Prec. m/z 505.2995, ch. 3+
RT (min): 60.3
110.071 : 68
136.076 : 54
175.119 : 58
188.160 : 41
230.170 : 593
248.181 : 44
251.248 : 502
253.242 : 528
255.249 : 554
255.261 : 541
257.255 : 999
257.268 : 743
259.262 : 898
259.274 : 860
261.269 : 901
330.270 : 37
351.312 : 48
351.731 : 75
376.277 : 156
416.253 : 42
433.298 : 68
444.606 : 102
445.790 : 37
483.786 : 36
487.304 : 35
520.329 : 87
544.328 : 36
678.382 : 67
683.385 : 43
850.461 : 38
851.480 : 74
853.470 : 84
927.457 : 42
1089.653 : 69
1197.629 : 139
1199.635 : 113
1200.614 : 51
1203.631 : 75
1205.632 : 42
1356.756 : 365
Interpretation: [+229.1629]-K[+229.1629]DEYSGK[+229.1629]
Certainty: very likely
Monoisotopic mass: 1512.8756 Da | Protein: Vitellogenin domain-containing protein (MGAL_10B068583, A0A8B6DJL7) | Residues: 1424-1430
Fragment matches: {"376.28": "y1", "433.30": "y2", "520.33": "y3", "927.46": "y6", "351.73": "b2²⁺", "416.25": "b3²⁺", "136.08": "imm(Y)", "230.17": "whole tag"}

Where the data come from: The sample was prepared from Mytilus galloprovincialis. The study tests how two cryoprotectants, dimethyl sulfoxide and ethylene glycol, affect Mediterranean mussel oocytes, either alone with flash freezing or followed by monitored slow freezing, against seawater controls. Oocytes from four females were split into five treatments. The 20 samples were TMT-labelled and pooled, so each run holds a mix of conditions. Sample details: material: oocytes; multiplexed conditions: seawater control, DMSO 1.5 M, ethylene glycol 1.5 M, each cryoprotectant with flash freezing or monitored slow freezing; fraction: 4. The sample was digested using trypsin. The instrument in this experiment was LTQ Orbitrap Elite.